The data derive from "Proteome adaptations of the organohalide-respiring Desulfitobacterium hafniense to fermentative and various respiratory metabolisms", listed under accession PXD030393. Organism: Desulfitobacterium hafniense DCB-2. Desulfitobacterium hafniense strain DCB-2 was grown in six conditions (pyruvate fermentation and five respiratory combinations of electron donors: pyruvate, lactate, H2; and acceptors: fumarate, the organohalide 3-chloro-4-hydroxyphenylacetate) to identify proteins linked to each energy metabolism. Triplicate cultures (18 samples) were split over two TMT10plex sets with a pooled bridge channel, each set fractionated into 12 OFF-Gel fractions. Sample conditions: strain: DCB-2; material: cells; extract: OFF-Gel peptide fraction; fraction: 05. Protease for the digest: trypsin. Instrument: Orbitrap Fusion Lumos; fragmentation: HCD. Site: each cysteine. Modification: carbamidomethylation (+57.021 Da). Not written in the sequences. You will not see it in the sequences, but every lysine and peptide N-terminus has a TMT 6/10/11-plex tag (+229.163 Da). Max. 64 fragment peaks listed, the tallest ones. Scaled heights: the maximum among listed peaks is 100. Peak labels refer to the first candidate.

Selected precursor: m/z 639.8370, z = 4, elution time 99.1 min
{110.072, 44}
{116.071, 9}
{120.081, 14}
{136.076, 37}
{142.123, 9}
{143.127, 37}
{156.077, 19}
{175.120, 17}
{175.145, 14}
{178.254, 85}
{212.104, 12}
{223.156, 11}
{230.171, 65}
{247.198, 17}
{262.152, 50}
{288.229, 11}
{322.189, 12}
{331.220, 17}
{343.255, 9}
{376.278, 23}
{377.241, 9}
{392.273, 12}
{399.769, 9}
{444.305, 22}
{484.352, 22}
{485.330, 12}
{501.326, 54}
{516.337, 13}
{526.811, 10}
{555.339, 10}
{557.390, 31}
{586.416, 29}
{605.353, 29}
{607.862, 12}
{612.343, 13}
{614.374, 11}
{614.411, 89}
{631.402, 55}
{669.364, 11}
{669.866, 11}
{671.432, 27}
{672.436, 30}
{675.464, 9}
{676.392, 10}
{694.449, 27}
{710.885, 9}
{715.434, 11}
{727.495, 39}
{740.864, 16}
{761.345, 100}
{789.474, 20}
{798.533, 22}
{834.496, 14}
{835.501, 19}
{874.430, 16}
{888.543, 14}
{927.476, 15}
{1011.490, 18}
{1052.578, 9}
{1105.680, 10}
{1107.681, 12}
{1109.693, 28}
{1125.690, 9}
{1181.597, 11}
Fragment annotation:
- y1, 175.120
- y2, 262.152
- y7, 761.345
- y8, 874.430
- y9, 1011.490
- y11, 1181.597
- b1, 331.220
- b2, 444.305
- b3, 501.326
- b4, 614.411
- b5, 727.495
- b6, 798.533
- a4, 586.416
- H immonium, 110.072
- cleaved tag, 230.171
Peptide: TIGLLAAM[Oxidation]AQCGLHIPAESDSR
Estimated probability: 0.99
Modified residues: oxidation on M8
Theoretical neutral mass: 2555.3039 Da
Error: +5.9 ppm
Intensity explained: 40%
Bond coverage: 12 of 21
Source protein: Endonuclease MutS2 (mutS2, B8G0M9)
Precursor neutral mass: 2555.319 Da